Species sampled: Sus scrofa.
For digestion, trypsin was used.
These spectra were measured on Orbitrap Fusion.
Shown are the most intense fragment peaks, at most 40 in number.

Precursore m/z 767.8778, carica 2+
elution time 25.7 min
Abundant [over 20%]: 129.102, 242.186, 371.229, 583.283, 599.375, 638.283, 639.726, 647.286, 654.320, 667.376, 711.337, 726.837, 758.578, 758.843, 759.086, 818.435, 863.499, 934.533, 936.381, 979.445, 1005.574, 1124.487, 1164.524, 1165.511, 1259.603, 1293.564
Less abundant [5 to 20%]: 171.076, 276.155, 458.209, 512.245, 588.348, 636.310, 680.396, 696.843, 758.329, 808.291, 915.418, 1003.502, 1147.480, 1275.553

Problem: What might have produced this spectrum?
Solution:
- LKEC[Carboxymethyl]C[Carboxymethyl]DKPLLEK, very high

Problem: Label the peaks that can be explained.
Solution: 129.102 y1-H2O, 1293.564 y10, 1164.524 y9, 711.337 y11 2+, 647.286 y10 2+, 599.375 y5, 242.186 b2, 936.381 b7, 638.283 y10-H2O 2+, 1259.603 b10, 371.229 b3, 808.291 b6, 1275.553 y10-H2O, 1003.502 y8, 276.155 y2
Apparently also in the isolation window: ATAGGTAAAPVPPASAPK [z=2] - 667.376 y7, 863.499 y9, 934.533 y10, 1005.574 y11